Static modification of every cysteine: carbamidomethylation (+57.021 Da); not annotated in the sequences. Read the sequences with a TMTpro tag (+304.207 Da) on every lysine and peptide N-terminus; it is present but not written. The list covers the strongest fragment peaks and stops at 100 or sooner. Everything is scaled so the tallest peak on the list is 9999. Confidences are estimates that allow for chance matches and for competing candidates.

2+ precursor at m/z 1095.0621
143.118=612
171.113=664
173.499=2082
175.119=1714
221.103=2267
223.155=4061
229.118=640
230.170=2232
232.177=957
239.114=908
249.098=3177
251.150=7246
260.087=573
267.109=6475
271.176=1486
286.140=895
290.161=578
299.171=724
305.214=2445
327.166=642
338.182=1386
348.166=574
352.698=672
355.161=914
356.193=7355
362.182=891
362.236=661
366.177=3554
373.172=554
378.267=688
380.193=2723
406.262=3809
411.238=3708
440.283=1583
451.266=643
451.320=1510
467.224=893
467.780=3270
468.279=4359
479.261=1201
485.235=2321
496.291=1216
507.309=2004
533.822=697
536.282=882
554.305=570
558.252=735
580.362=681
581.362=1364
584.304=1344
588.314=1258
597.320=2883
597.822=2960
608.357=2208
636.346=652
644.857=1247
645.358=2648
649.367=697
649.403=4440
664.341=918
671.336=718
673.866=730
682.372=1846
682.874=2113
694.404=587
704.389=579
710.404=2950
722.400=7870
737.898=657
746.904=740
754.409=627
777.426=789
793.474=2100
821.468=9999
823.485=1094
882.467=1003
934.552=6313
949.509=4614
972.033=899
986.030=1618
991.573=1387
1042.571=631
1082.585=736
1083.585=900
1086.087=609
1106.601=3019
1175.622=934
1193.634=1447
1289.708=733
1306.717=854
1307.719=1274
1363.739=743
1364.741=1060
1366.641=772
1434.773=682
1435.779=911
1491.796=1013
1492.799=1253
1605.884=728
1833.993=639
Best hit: YLEICAADGQDTLFLR
Confidence: 90%
Chemical formula: C91[13C]7H154N22[15N]2O30S
Calculated monoisotopic mass: 2188.1159 Da
Error: -2.9 ppm
Explained intensity: 15%
Cleavages seen: 7 of 15
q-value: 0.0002
Protein's organism: Rattus norvegicus
Explained peaks:
m/z 949.509: y8+
m/z 649.403: y5+
m/z 468.279: b1+
m/z 710.404: b3+
m/z 305.214: tag ion
m/z 175.119: y1+
m/z 440.283: a1+
m/z 271.176: y2-NH3+
m/z 581.362: b2+
m/z 823.485: b4+
m/z 1366.641: y12+

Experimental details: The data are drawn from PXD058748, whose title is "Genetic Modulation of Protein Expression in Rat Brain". The sample was taken from Rattus norvegicus. Sample details: material: whole brain. Cleaved with trypsin. The mass spectrometer used was Orbitrap Fusion, with HCD as the fragmentation method.